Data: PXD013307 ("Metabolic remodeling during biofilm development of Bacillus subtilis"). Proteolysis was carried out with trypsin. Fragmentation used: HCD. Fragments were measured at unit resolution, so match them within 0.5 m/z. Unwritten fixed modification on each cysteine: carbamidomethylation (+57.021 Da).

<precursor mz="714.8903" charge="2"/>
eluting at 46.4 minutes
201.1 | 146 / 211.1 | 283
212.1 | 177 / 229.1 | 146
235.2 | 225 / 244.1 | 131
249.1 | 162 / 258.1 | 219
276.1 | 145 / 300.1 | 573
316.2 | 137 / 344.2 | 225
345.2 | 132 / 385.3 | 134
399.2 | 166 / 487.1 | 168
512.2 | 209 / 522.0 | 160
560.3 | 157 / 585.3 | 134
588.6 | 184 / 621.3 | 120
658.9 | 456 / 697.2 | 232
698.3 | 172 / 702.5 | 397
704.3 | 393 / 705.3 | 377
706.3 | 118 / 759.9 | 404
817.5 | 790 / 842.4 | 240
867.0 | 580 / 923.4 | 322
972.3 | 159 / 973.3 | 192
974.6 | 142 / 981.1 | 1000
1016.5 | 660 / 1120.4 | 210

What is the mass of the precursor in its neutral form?
By the relation M = (m/z − 1.00728) × 2, M is 1427.766 Da.

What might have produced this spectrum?
  LPVFMHPAFIEK: 99%

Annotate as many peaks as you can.
211.1 -> b2 | 258.1 -> y2-H2O | 276.1 -> y2 | 487.1 -> y8 2+ | 560.3 -> a5 or y9 2+ | 704.3 -> y6 | 972.3 -> y8

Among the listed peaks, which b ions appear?
b2.

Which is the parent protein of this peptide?
Plipastatin synthase subunit D (ppsD, P94459), residues 2991 to 3002.

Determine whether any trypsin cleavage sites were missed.
Zero missed sites.